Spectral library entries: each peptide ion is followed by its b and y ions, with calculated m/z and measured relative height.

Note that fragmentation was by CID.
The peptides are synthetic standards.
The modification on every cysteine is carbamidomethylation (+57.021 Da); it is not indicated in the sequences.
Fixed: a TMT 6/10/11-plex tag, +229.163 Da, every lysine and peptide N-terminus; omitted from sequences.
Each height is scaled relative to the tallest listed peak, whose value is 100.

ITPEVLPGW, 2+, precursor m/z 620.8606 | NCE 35
-----
205.0972|3 = y1
262.1186|4 = y2
359.1714|74 = y3
472.2554|6 = y4
769.4657|7 = b5
882.5498|100 = b6
1036.6240|1 = b8
-----

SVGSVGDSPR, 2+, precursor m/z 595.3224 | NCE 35
-----
175.1190|5 = y1
272.1717|4 = y2
317.2022|8 = b1
359.2037|71 = y3
416.2707|7 = b2
473.2921|4 = b3
474.2307|2 = y4
531.2521|3 = y5
560.3242|7 = b4
630.3206|2 = y6
659.3926|8 = b5
716.4140|4 = b6
717.3526|3 = y7
774.3741|10 = y8
831.4410|100 = b7
873.4424|7 = y9
918.4730|13 = b8
1015.5258|3 = b9
-----

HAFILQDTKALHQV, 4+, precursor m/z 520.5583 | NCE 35
-----
219.6367|2 = b2 2+
246.1448|2 = y2
248.6475|3 = y4 2+
284.1661|1 = y5 2+
293.1710|19 = b3 2+
349.7130|35 = b4 2+
367.2291|7 = b1
383.2037|6 = y3
406.2550|29 = b5 2+
423.5768|6 = y9 3+
438.2662|15 = b2
461.2715|37 = y10 3+
462.7950|9 = y6 2+
470.2843|26 = b6 2+
496.2878|14 = y4
498.9662|19 = y11 3+
504.9695|9 = b9 3+
513.3189|9 = y7 2+
527.7978|5 = b7 2+
528.6485|8 = b10 3+
547.9890|3 = y12 3+
566.3432|2 = b11 3+
567.3250|10 = y5
570.8323|69 = y8 2+
571.6681|12 = y13 3+
578.3217|3 = b8 2+
585.3347|43 = b3
612.0295|22 = b12 3+
634.8616|97 = y9 2+
654.7157|3 = b13 3+
691.4037|100 = y10 2+
698.4187|45 = b4
747.9457|32 = y11 2+
792.4691|1 = b10 2+
811.5027|8 = b5
821.4799|2 = y12 2+
849.0112|2 = b11 2+
-----

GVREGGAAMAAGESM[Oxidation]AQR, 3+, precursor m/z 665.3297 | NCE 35
-----
529.7844|60 = b9 2+
565.3029|60 = b10 2+
600.8215|100 = b11 2+
608.2820|20 = y5
629.3322|40 = b12 2+
633.7819|40 = y13 2+
693.8535|80 = b13 2+
794.3461|40 = y7
865.3832|20 = y8
910.4351|40 = b17 2+
-----

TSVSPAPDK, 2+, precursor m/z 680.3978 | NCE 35
-----
331.2179|12 = b1
376.2757|100 = y1
378.7263|2 = y5 2+
418.2499|21 = b2
471.7765|1 = y7 2+
491.3027|4 = y2
515.2925|2 = y8 2+
517.3184|47 = b3
588.3555|59 = y3
604.3503|71 = b4
659.3926|18 = y4
701.4031|2 = b5
756.4453|79 = y5
772.4402|39 = b6
843.4774|66 = y6
869.4930|1 = b7
942.5458|11 = y7
984.5200|94 = b8
1029.5778|19 = y8
-----

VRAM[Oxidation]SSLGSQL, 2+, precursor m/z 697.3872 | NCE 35
-----
260.1605|2 = y2
329.2386|5 = b1
347.1925|1 = y3
395.7258|1 = b5 2+
404.2140|2 = y4
439.2418|4 = b6 2+
485.3397|4 = b2
495.7838|6 = b7 2+
517.2980|3 = y5
524.2946|5 = b8 2+
556.3768|3 = b3
567.8105|10 = b9 2+
604.3301|4 = y6
631.8398|100 = b10 2+
703.4122|2 = b4
790.4443|2 = b5
838.3975|1 = y8
877.4763|4 = b6
909.4346|4 = y9
990.5604|9 = b7
1047.5818|7 = b8
1065.5358|4 = y10
1134.6139|8 = b9
-----

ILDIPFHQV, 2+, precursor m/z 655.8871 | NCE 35
-----
246.1448|2 = y2
343.2543|4 = b1
383.2037|11 = y3
456.3383|3 = b2
530.2722|1 = y4
533.3184|45 = b7 2+
571.3653|72 = b3
597.3477|100 = b8 2+
627.3250|17 = y5
684.4493|38 = b4
740.4090|35 = y6
781.5021|3 = b5
855.4359|1 = y7
928.5705|46 = b6
968.5200|2 = y8
1065.6294|17 = b7
-----

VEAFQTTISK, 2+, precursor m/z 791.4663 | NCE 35
-----
329.2386|33 = b1
376.2757|43 = y1
458.2812|82 = b2
463.3078|100 = y2
529.3184|58 = b3
576.3918|37 = y3
676.3867|57 = b4
677.4395|58 = y4
778.4872|66 = y5
804.4453|42 = b5
905.4930|30 = b6
906.5458|55 = y6
1006.5406|33 = b7
1053.6141|58 = y7
1119.6248|33 = b8
1124.6512|53 = y8
1206.6567|30 = b9
1253.6938|58 = y9
-----

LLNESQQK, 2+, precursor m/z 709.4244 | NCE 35
-----
343.2543|57 = b1
376.2757|33 = y1
456.3383|46 = b2
481.7589|2 = y6 2+
504.3343|36 = y2
538.3009|1 = y7 2+
570.3813|40 = b3
632.3929|41 = y3
699.4238|100 = b4
719.4249|63 = y4
786.4559|20 = b5
848.4675|27 = y5
914.5145|19 = b6
962.5104|81 = y6
1042.5730|30 = b7
1075.5945|92 = y7
-----

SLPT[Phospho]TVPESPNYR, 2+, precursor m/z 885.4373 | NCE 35
-----
317.2022|7 = b1
430.2863|32 = b2
431.7063|5 = y7 2+
527.3391|2 = b3
531.7643|2 = y9 2+
549.2780|7 = y4
636.3100|38 = y5
670.7977|2 = y11 2+
708.3531|2 = b4
727.3398|2 = y12 2+
765.3526|4 = y6
809.4008|4 = b5
862.4053|100 = y7
908.4692|18 = b6
961.4738|9 = y8
1062.5215|29 = y9
1134.5646|13 = b8
1221.5966|1 = b9
1243.5354|17 = y10
1340.5883|15 = y11
1453.6722|2 = y12
1595.7556|3 = b12
-----

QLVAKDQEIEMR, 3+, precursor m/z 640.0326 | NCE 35
-----
306.1594|40 = y2
358.2288|11 = b1
435.2020|2 = y3
460.7108|5 = y7 2+
471.3128|9 = b2
499.8418|9 = b5 2+
548.2861|13 = y4
557.3552|94 = b6 2+
570.3813|12 = b3
621.3845|12 = b7 2+
674.8583|11 = y9 2+
677.3287|4 = y5
685.9058|55 = b8 2+
724.3925|12 = y10 2+
742.4479|33 = b9 2+
780.9345|24 = y11 2+
805.3873|28 = y6
806.9692|100 = b10 2+
872.4894|17 = b11 2+
920.4142|3 = y7
1113.7032|1 = b6
-----